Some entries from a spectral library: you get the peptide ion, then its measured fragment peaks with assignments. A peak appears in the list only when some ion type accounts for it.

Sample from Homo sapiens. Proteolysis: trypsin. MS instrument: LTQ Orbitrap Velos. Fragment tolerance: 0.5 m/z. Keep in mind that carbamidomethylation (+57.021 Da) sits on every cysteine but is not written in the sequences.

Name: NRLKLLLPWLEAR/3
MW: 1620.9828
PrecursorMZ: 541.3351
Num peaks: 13
313.3 12 b5++
386.4 59 y6++
426.3 66 b7++
488.2 40 y4
512.3 18 b4
555.7 18 y9++
625.5 46 b5
626.4 5 b5 isotope
674.5 26 y5
675.4 6 y5 isotope
689.1 59 b11++
771.4 100 y6
772.5 17 y6 isotope
Confidence: firm

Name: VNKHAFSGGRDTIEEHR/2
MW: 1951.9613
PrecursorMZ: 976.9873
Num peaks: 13
312.3 31 y2
784.4 69 y6 or b7
841.6 15 b8
870.7 41 y15++
881.3 15 b9-NH3 or y7-H2O
899.5 16 y7
967.9 56 p-H2O++
1169.6 51 y10
1170.7 38 y10 isotope
1252.7 9 b12-H2O
1641.7 100 b15
1750.9 14 a16
1778.9 7 b16
Confidence: firm

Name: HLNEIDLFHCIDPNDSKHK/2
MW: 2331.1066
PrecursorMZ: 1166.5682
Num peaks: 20
499.2 9 y4
722.2 12 b6
807.3 10 a7 or y7-H2O
808.3 13 y7-NH3
825.3 53 y7
835.3 5 b7
940.4 4 y8
982.3 6 b8
1032.6 9 y17-H2O++
1084.5 13 b18-H2O++
1093.9 10 b18++
1350.4 10 y11
1392.4 4 b11
1507.5 100 b12
1508.6 42 b12 isotope
1592.6 4 y13-H2O
1610.7 15 y13
1611.7 10 y13 isotope
1718.5 5 b14
1833.7 12 b15
Confidence: firm